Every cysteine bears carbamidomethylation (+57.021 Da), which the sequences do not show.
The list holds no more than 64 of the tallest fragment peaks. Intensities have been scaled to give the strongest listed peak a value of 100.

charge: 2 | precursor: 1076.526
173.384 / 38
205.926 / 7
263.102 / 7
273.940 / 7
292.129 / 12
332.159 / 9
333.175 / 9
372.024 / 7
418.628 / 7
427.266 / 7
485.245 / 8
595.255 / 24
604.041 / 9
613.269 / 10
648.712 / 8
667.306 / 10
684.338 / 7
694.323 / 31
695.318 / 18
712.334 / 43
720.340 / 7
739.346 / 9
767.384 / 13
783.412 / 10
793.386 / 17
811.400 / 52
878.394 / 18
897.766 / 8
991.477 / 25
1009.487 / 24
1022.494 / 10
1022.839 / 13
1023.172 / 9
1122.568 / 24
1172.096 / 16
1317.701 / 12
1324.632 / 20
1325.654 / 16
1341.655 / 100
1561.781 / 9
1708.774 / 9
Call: VSYYQAVPTSTTSYGTIINS (prob. 90%)
PTMs: none
Molecular formula: C96H146N22O34
Calculated monoisotopic mass: 2151.0372 Da
Cleavages seen: 5 of 19
Measured neutral mass: 2151.037 Da
Termini: one end was not made by the enzyme
Interpreted peaks:
* 333.175 = y3
* 767.384 = y7
* 1341.655 = y13
* 712.334 = b6
* 811.400 = b7
* 1009.487 = b9
* 1324.632 = y13-NH3
* 332.159 = b3-H2O
* 694.323 = b6-H2O
* 793.386 = b7-H2O
* 991.477 = b9-H2O
* 684.338 = a6
* 292.129 = YQ internal

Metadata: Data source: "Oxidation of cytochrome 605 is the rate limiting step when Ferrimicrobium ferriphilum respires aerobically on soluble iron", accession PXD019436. The sample was sourced from Ferrimicrobium acidiphilum DSM 19497. Experimental condition: strain: DSM 19497; material: cells. The peptides result from digestion with trypsin. Instrument and fragmentation method: Orbitrap Fusion, HCD.